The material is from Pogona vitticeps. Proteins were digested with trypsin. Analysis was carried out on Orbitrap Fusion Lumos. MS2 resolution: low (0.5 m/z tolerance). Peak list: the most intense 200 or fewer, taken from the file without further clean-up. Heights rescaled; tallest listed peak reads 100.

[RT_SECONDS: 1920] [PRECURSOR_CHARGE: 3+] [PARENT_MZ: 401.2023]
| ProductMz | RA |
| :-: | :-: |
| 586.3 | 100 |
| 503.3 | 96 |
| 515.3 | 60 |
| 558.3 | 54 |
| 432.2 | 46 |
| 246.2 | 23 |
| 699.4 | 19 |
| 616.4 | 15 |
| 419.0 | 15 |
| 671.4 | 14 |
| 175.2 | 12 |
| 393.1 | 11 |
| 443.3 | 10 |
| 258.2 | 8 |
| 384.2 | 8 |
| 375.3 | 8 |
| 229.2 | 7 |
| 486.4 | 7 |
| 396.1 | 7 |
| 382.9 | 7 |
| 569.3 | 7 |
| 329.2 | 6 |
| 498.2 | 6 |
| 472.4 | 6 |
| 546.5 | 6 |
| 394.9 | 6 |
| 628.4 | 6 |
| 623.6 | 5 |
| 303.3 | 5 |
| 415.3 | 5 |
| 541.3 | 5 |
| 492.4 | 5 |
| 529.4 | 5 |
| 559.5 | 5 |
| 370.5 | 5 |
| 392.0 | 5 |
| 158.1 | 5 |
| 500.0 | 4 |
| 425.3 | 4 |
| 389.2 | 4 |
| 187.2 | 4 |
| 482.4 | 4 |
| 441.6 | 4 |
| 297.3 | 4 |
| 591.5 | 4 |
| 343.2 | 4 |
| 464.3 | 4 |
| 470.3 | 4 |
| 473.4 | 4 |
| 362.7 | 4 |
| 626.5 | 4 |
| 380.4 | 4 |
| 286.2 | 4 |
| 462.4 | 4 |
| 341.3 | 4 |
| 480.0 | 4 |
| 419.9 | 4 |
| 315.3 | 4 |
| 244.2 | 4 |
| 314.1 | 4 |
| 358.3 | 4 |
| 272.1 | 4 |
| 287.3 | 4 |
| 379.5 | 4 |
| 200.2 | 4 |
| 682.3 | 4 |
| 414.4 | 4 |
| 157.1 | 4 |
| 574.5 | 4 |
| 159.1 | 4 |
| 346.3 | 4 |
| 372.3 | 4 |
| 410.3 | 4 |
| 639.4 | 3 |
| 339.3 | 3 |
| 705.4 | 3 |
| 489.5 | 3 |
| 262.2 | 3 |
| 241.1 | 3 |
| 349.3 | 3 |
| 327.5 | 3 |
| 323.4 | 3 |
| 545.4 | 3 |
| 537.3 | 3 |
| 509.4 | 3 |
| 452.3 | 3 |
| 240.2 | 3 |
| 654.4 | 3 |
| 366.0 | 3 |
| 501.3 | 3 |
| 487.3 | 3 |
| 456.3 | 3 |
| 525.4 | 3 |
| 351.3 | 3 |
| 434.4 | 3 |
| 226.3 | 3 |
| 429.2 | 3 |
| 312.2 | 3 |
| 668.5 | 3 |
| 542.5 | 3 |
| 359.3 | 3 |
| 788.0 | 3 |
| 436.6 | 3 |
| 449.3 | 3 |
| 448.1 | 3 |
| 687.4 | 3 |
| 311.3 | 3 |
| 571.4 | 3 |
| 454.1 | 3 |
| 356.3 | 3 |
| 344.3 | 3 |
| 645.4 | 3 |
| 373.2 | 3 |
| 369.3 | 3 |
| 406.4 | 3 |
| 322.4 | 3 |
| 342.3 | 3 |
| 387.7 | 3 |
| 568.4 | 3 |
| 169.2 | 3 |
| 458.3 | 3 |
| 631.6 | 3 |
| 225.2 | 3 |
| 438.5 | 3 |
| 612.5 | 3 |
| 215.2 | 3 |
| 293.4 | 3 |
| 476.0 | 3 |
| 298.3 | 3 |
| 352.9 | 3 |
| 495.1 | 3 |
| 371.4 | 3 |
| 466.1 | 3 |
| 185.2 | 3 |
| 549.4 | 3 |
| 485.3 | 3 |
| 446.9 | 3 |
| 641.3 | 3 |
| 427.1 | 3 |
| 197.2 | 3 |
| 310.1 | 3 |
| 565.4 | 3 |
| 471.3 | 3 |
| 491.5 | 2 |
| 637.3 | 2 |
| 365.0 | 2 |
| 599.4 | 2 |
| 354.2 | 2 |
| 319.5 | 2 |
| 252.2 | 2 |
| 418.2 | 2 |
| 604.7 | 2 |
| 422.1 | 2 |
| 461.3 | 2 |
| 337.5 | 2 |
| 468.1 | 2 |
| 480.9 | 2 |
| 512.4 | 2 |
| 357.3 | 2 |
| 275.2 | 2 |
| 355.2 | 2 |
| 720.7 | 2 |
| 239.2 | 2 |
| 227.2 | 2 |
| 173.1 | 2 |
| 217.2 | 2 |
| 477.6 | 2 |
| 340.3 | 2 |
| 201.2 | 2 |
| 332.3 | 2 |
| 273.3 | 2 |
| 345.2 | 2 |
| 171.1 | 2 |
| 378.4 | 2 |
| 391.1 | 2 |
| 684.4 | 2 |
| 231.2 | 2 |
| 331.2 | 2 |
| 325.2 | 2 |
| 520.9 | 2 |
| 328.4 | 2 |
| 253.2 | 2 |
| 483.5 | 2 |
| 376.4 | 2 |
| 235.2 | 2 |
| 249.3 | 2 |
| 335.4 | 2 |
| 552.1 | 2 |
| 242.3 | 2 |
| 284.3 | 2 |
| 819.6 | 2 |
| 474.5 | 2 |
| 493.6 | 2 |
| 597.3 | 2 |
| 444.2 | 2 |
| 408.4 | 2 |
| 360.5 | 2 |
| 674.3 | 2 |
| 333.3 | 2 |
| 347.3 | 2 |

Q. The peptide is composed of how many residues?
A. The peptide has 11 residues.

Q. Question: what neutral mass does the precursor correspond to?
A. The neutral mass is 1200.585 Da, from (m/z − 1.00728) × 3.

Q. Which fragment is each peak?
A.
y1 +R	175.2
y2 +A	246.2
y4 +GE	432.2
y5 +A	503.3
y6 +L	616.4
y7 +A	687.4
b4	515.3
b5 +A	586.3
b6 +L	699.4
b3-NH3	384.2
a6	671.4
a2 or b4^2	258.2

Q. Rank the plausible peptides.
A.
  REDNALAGEAR, probability 99%

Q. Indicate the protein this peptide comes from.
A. Nestin (NES, A0A6J0U1R6), residues 898 to 908.

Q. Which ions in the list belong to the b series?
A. b4, b5 and b6.

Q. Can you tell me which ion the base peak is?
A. The identity of the m/z 586.3 peak is b5: the first 5 residues (REDNA), charge 1+.